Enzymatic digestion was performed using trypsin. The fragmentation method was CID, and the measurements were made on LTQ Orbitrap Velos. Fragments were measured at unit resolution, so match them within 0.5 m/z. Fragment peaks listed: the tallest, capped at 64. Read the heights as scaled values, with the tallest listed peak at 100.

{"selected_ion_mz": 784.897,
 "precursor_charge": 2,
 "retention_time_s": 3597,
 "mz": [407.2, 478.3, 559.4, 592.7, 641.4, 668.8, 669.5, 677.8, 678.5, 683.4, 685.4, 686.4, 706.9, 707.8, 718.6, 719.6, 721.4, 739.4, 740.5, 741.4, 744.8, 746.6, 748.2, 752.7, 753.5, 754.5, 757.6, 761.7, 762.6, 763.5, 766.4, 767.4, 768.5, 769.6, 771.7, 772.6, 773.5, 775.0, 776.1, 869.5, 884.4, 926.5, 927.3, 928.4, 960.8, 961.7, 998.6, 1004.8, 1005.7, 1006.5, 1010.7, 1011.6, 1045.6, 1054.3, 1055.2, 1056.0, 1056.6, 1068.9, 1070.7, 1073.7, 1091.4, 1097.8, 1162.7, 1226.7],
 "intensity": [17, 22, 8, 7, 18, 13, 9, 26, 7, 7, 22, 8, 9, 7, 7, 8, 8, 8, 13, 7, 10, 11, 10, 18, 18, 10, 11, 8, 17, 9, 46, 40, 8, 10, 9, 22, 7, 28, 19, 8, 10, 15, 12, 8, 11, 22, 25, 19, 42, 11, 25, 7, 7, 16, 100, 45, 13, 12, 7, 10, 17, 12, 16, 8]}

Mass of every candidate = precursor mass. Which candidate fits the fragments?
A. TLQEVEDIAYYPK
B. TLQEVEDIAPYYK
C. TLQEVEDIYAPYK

(C)
Matches (b and y ions) = 10 for A, 8 for B and 12 for C.

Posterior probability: 0.99
Labelled peaks: {"407.2": "y(3)", "478.3": "y(4)", "641.4": "y(5)", "683.4": "b(6)-NH3", "869.5": "y(7)", "998.6": "y(8)", "1097.8": "y(9)", "1162.7": "b(10)", "1226.7": "y(10)"}